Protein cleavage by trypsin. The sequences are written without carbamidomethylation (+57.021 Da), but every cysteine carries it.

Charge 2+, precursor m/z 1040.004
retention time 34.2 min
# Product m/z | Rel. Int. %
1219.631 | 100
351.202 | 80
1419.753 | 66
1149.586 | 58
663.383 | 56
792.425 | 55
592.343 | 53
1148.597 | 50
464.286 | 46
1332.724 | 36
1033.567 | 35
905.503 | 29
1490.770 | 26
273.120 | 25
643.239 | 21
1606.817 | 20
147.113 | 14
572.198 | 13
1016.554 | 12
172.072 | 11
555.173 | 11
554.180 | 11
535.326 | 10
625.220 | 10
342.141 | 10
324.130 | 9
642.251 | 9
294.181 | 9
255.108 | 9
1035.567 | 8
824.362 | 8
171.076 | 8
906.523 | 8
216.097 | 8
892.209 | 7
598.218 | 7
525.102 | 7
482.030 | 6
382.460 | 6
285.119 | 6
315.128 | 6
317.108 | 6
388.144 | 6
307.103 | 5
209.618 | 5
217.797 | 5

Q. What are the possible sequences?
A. GNTSNDASLADQIEAGAIGFK [0.99]

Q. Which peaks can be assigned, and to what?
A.
147.11: y1
172.07: b2
216.10: internal NT
255.11: b3-18
273.12: b3
294.18: y2
315.13: internal ADQ
317.11: internal SND
342.14: b4-18
351.20: y3
388.14: internal SNDA
464.29: y4
535.33: y5
572.20: b6-17
592.34: y6
642.25: b7-18
643.24: b7-17
663.38: y7
792.43: y8
905.50: y9
1033.57: y10
1148.60: y11
1149.59: y11+i
1219.63: y12
1332.72: y13
1419.75: y14
1490.77: y15

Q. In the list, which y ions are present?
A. y1, y2, y3, y4, y5, y6, y7, y8, y9, y10, y11, y12, y13, y14 and y15.

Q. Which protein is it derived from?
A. Urease subunit beta (ureB, A0A086RWB6, Helicobacter pylori), residues 199 to 219.

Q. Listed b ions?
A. b2 and b3.

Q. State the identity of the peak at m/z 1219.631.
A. The peak at m/z 1219.631 belongs to y12, i.e. the last 12 residues (ADQIEAGAIGFK), charge 1+.